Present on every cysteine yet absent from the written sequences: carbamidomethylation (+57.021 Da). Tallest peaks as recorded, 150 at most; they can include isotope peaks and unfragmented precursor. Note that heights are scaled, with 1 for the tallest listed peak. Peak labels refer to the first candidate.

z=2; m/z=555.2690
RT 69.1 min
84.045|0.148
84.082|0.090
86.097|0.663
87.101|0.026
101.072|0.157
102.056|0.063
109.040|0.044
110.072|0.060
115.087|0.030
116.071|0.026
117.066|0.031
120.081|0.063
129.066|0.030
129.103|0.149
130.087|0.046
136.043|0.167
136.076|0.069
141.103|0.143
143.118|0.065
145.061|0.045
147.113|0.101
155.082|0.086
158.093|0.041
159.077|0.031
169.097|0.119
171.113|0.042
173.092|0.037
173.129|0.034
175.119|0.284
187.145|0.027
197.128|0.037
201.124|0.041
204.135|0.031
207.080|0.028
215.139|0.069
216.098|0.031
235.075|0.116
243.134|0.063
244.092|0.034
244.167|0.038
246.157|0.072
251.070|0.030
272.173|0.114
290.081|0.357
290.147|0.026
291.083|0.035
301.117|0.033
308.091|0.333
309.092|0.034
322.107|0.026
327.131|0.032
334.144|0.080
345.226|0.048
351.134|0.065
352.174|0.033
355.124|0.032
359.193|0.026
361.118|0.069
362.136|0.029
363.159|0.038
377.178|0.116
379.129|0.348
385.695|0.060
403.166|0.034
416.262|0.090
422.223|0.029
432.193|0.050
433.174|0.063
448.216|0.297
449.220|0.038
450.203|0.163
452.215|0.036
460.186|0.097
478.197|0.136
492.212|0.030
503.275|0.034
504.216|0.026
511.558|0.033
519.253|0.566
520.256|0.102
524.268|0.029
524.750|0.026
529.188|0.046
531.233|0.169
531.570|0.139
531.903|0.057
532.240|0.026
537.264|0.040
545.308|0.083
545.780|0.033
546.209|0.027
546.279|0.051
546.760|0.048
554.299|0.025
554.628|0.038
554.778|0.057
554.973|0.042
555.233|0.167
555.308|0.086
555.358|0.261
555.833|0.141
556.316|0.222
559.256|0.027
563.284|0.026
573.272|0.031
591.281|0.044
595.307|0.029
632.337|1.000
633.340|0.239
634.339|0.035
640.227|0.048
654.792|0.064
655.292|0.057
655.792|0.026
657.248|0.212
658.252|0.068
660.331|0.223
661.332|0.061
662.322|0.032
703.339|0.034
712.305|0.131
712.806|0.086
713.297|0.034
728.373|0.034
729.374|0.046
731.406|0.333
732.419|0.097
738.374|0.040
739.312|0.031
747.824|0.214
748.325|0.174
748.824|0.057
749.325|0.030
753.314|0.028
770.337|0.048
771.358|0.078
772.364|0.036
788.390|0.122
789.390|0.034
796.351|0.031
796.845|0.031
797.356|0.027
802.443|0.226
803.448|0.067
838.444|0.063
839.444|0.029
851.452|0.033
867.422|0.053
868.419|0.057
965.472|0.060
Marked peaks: y1+ = 175.119 | y2+ = 290.147 | y3+ = 377.178 | y4+ = 448.216 | y5+ = 519.253 | y6+ = 632.337 | y7+ = 731.406 | y8+ = 802.443 | y9+ = 965.472 | b2+ = 145.061 | b3+ = 308.091 | b4+ = 379.129 | b5+ = 478.197 | b6+ = 591.281 | b7+ = 662.322 | y1-NH3+ = 158.093 | b3-H2O+ = 290.081 | b4-H2O+ = 361.118 | b5-H2O+ = 460.186 | b6-H2O+ = 573.272 | a2+ = 117.066 | a4+ = 351.134 | a5+ = 450.203 | a6+ = 563.284 | parent-NH3++ = 546.760 | AV-CO internal = 143.118 | AS internal = 159.077 | AV internal = 171.113 | M[Dioxidation]A-CO internal = 207.080 | M[Dioxidation]A internal = 235.075 | SM[Dioxidation] internal = 251.070 | SM[Dioxidation]A internal = 322.107 | M[Dioxidation]AV internal = 334.144 | imm L/I = 86.097 | imm L/I isotope = 87.101 | b3-H2O+ isotope = 291.083 | b3+ isotope = 309.092 | y4+ isotope = 449.220 | y5+ isotope = 520.256 | y6+ isotope = 633.340 | y6+ 2nd isotope = 634.339 | y8+ isotope = 803.448
Best candidate: GSM[Dioxidation]AVLAASDR
Match probability: 90%
Other contenders: nothing close
Modified residues: dioxidation on M3; Precursor mass error: +4.7 ppm; Explained intensity: 47%; Bond coverage: 9 of 10

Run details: Sample details: organism: Synechococcus; treatment: cyanophage infection. Digested with trypsin. Fragment spectra were generated by HCD and measured on Q Exactive.